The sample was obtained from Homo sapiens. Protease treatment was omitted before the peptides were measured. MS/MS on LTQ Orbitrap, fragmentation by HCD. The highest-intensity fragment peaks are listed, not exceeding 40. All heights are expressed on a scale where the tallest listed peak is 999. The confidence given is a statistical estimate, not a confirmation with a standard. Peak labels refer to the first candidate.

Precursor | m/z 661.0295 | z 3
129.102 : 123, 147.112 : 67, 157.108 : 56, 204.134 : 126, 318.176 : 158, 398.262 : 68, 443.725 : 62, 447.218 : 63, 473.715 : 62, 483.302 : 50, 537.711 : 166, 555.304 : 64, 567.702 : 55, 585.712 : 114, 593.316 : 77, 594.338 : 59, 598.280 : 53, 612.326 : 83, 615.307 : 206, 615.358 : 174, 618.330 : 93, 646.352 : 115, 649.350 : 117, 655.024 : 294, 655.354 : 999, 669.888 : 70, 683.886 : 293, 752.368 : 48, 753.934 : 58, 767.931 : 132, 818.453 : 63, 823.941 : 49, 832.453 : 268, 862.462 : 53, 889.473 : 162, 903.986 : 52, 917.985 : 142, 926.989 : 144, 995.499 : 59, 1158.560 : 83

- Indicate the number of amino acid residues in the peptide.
  Residues: 17.

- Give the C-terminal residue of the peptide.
  Lysine, written K.

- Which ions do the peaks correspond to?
  * 147.11 = y1 +K
* 204.13 = y2 +G
* 318.18 = y3 +N
* 447.22 = y4 +E
* 615.31 = y6 +PA
* 752.37 = y7 +H
* 995.50 = y9 +SR
* 1158.56 = y10 +Y
* 862.46 = y15^2
* 483.30 = b4
* 615.36 = b10^2
* 683.89 = b11^2 +H
* 767.93 = b13^2 +PA
* 832.45 = b14^2 +E
* 889.47 = b15^2 +N
* 917.99 = b16^2 +G
* 129.10 = y1-H2O
* 598.28 = y6-NH3
* 903.99 = y16-H2O^2
* 823.94 = b14-NH3^2
* 655.02 = p-H2O^3
* 655.35 = p-NH3^3

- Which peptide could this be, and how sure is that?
  RTPKIQVYSRHPAENGK - 0.99

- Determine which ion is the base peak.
  The peak at m/z 655.354 is assigned to p-NH3^3, which represents the whole peptide after loss of ammonia.

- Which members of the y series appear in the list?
  y1, y2, y3, y4, y6, y7, y9, y10 and y15.

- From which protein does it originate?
  Beta-2-microglobulin (B2M, P61769), residues 23 to 39.